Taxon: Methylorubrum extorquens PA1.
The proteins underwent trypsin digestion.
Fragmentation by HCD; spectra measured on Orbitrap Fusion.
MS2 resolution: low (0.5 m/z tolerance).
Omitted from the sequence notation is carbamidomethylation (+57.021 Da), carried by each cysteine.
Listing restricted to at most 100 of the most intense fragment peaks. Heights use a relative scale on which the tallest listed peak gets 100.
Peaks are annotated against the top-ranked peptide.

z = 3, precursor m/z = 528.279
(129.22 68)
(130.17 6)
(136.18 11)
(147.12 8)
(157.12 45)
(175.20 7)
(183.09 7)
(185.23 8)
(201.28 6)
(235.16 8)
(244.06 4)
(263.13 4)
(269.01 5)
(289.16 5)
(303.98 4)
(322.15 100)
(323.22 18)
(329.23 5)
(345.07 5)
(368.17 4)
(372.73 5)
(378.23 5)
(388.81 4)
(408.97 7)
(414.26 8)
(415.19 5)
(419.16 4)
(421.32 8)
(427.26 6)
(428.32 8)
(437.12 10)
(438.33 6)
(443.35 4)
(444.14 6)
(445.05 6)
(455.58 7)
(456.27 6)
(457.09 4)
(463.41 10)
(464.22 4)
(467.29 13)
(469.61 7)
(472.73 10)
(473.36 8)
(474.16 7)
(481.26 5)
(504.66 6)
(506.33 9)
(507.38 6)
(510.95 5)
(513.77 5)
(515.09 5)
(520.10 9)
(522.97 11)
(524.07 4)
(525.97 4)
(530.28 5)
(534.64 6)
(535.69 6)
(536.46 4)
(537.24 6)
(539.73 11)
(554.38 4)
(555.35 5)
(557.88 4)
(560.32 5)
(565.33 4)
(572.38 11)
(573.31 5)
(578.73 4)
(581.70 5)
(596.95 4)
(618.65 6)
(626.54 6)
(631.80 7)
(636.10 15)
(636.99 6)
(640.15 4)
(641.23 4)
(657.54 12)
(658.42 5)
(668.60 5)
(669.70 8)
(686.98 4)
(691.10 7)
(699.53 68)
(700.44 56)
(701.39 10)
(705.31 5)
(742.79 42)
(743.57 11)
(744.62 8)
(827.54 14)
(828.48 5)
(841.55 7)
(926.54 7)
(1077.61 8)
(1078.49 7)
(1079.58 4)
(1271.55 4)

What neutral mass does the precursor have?
1581.815 Da, which is the difference m/z − 1.00728 multiplied by 3.

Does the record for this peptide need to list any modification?
None to report.

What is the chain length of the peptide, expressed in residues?
13 residues.

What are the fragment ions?
y1 +R: 175.20
y2 +F: 322.15
y3 +D: 437.12
y5 +YV: 699.53
y6 +K: 827.54
y7 +V: 926.54
y10++ +DND: 636.10
y11+++ +K: 467.29
b2 +AI: 185.23
b4 +KD: 428.32
b6 +ND: 657.54
immonium Y: 136.18
b6 isotope: 658.42
y6 isotope: 828.48

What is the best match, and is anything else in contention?
AIKDNDVKYVDFR, 99%

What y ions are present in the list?
y1, y2, y3, y5, y6, y7, y10 and y11.